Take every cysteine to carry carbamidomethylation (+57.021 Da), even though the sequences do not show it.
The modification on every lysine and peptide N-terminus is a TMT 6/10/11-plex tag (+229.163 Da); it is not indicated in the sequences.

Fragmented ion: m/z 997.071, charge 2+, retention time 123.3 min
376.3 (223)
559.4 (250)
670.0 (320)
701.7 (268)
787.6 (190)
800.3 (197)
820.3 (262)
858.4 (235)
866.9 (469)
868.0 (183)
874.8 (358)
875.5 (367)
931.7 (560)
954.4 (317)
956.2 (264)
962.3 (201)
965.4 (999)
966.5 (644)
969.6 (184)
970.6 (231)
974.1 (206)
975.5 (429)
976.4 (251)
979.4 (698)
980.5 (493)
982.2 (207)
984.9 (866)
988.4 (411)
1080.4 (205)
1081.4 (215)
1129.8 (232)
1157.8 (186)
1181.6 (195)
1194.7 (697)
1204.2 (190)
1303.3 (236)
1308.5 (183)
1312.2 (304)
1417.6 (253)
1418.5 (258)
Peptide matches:
1. EAEQILATAVYQAK 0.90
Mods: only the fixed ones
Calculated monoisotopic mass: 1992.1297 Da
Intensity explained: 14%
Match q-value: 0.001
Protein match: Mediator of RNA polymerase II transcription subunit 4 (Med4, Q9CQA5)
Location: 116-129
Order taken from the database: E1-E3, Q4-I5, L6-A7, T8-A13
What each peak is: 376.3 (y1); 559.4 (b3); 800.3 (b5); 984.9 (b7); 988.4 (prec-H2O^2)

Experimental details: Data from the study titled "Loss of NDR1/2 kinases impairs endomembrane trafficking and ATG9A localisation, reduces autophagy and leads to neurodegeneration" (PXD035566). Taxon: Mus musculus. The sample: strain: C57BL/6J background; material: hippocampus; time: postnatal day 20; extract: total proteome (phospho-enrichment flow-through), high-pH reversed-phase fraction; tmt mix: 5 control and 5 Ndr1/2 double knockout hippocampi; fraction: high-pH fraction 4. enzyme=trypsin. For these measurements the instrument was Orbitrap Eclipse and fragmentation was done by CID. The fragment scans are low resolution (about ±0.5 m/z).